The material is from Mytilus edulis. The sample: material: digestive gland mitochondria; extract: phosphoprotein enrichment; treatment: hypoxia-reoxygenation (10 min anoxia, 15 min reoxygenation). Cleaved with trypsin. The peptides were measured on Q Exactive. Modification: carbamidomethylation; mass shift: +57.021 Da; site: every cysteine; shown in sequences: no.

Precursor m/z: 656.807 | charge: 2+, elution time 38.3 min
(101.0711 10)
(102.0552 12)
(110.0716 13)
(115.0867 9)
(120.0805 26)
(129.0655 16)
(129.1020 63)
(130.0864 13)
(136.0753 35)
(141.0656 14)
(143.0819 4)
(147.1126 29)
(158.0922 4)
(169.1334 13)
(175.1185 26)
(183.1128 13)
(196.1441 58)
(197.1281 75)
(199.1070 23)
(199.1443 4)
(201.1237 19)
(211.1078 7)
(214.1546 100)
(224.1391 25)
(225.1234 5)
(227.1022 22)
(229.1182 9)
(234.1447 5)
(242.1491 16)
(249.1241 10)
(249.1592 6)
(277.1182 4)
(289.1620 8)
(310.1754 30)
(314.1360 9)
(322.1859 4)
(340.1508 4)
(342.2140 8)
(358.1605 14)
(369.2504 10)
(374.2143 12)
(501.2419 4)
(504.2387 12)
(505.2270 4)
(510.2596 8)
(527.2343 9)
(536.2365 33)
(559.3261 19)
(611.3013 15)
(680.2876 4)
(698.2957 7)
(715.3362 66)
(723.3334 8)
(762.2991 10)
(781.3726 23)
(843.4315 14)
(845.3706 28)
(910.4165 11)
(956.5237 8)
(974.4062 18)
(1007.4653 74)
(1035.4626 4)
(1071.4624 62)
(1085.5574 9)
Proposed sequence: QLPESM(ox)TAEYK [secure, 99%]
Molecular formula: C56H89N13O21S
Theoretical neutral mass: 1311.6017 Da
Cleavages seen: 7 of 10
Source protein: Uncharacterized protein (MEDL_11222, A0A8S3QT49)
Residues: 540-550
Order not shown by the fragments: Q1-L2, S5-M6, A8-E9
Annotation: 214.1546 is a2+ | 1007.4653 is y9-CH4SO+ | 129.1020 is y1-H2O+ | 1071.4624 is y9+ | 136.0753 is Y immonium | 536.2365 is y9++ | 310.1754 is y2+ | 147.1126 is y1+ | 845.3706 is y7+ | 224.1391 is b2-H2O+ | 781.3726 is y7-CH4SO+ | 974.4062 is y8+ | 242.1491 is b2+ | 611.3013 is y5+ | 130.0864 is y1-NH3+ | 504.2387 is y9-CH4SO++ | 102.0552 is E immonium | 910.4165 is y8-CH4SO+ | 101.0711 is a1+ | 314.1360 is internal-PES | 527.2343 is y9-H2O++ | 510.2596 is y4+ | 225.1234 is b2-NH3+